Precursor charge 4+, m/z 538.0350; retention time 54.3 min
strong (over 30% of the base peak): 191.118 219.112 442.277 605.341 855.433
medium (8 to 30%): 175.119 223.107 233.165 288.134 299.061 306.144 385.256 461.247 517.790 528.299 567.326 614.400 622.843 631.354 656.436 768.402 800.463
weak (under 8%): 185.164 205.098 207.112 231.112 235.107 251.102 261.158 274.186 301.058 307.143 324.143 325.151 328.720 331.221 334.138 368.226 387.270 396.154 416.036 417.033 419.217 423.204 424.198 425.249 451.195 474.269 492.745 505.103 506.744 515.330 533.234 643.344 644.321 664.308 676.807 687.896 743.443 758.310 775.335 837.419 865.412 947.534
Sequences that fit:
1. KMSADNQLQVIFITNDRR | fairly high, 90%
Modified residues: none
Elemental formula: C91H153N29O29S
Monoisotopic mass: 2148.1110 Da
Share of listed intensity explained: 14%
Backbone bonds with an ion: 9 of 17
Protein: Exosome complex exonuclease RRP44 (DIS3, Q9Y2L1)
Location: 162-179
Taxon: Homo sapiens
Observed mass: 2148.111 Da
Order not shown by the fragments: K1-D5, F12-D16
Ions assigned:
- y1, 175.119
- y2, 331.221
- y7++, 461.247
- y8++, 517.790
- y9++, 567.326
- y10++, 631.354
- y11++, 687.896
- b5, 533.234
- b6++, 324.143
- b7, 775.335
- y5-NH3, 644.321
- y10-NH3++, 622.843
- b7-NH3, 758.310
Apparently also in the isolation window: AFSYYGPLR/2 at m/z 537.27, with b2 219.112, b3 306.144, y3 385.256, y4 442.277, y5 605.341, y6 768.402, y7 855.433

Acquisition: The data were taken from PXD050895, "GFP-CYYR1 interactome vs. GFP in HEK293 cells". Organism of origin: Homo sapiens. Conditions of this sample: strain: HEK293; material: cell lysate; extract: GFP-Trap affinity pull-down. Proteins were cut into peptides with trypsin. Fragmentation: HCD; instrument: Q Exactive HF-X.